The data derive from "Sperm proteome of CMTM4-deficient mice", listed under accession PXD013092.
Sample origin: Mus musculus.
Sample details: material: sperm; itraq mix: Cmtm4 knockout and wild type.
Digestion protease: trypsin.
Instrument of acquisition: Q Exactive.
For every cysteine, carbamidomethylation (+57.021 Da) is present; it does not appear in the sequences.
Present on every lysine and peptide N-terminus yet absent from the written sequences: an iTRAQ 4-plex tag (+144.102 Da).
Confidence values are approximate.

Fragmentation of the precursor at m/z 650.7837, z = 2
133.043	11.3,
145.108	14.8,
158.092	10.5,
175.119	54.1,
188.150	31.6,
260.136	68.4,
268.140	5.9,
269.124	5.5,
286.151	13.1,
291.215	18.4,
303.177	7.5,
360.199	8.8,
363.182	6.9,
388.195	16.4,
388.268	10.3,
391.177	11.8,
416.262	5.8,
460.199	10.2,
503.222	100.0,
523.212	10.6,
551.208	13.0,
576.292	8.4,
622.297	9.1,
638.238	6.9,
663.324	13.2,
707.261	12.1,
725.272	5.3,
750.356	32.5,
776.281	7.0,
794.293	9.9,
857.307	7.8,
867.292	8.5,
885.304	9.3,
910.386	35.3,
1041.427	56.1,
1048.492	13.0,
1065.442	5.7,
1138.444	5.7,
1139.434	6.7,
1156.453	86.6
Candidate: DMCSSCLQR [high, 99%]
Mods: only the fixed ones; Molecular formula: C46[13C]3H85N16[15N]O18S3; Precursor mass error: +2.8 ppm; Explained intensity: 55%; Bonds covered: 8 of 8; Taxon: Mus musculus; Measured neutral mass: 1299.553 Da
Marked peaks:
175.119	y1+
303.177	y2+
416.262	y3+
576.292	y4+
663.324	y5+
750.356	y6+
910.386	y7+
1041.427	y8+
260.136	b1+
391.177	b2+
551.208	b3+
638.238	b4+
725.272	b5+
885.304	b6+
158.092	y1-NH3+
286.151	y2-NH3+
707.261	b5-H2O+
867.292	b6-H2O+
363.182	a2+
523.212	a3+
857.307	a6+
133.043	imm. C(cam)
145.108	whole tag